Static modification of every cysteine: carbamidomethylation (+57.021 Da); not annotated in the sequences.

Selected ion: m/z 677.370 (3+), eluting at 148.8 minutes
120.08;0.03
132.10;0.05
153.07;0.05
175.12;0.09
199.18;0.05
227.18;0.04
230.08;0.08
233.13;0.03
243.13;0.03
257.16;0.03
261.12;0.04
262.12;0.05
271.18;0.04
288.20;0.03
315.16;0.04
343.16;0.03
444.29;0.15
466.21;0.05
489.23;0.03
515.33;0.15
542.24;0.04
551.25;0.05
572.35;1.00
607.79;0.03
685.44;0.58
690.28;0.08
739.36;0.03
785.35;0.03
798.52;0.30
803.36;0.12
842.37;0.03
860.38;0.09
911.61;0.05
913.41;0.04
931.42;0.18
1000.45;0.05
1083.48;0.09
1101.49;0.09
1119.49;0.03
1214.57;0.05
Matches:
- DGGLEM[+15.9949]ALGASTLLLGAGVIR (99%)
Calculated monoisotopic mass: 2029.0878 Da
Explained intensity: 86%
Cleavages seen: 14 of 20
Protein: TMEM14 protein homolog YJR085C (YJR085C, P47131)
Location: 51-71
Observed mass: 2029.088 Da
Order not shown by the fragments: D1-G3, E5-A7, S11-T12, G18-V19
Interpreted peaks: y1 = 175.12, int. LL-CO = 199.18, int. LL = 227.18, b3 = 230.08, int. LE = 243.13, y2-NH3 = 271.18, y2 = 288.20, a4 = 315.16, b4 = 343.16, y4 = 444.29, y5 = 515.33, y6 = 572.35, y7 = 685.44, b7 = 690.28, b8-CH4SO = 739.36, b8-H2O = 785.35, y8 = 798.52, b8 = 803.36, b9-H2O = 842.37, b9 = 860.38, y9 = 911.61, b10-H2O = 913.41, b10 = 931.42, b11-H2O = 1000.45, b12-H2O = 1101.49, b12 = 1119.49, b13-H2O = 1214.57

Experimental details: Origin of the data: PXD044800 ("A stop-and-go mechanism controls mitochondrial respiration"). Biological source: Saccharomyces cerevisiae. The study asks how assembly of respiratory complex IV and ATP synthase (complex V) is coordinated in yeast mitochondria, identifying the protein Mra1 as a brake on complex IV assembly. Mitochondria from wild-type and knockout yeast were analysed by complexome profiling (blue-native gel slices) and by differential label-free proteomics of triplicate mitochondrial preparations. Recorded for this sample: material: mitochondria. Proteins were subjected to digestion with trypsin. Instrument used: Orbitrap Exploris 480.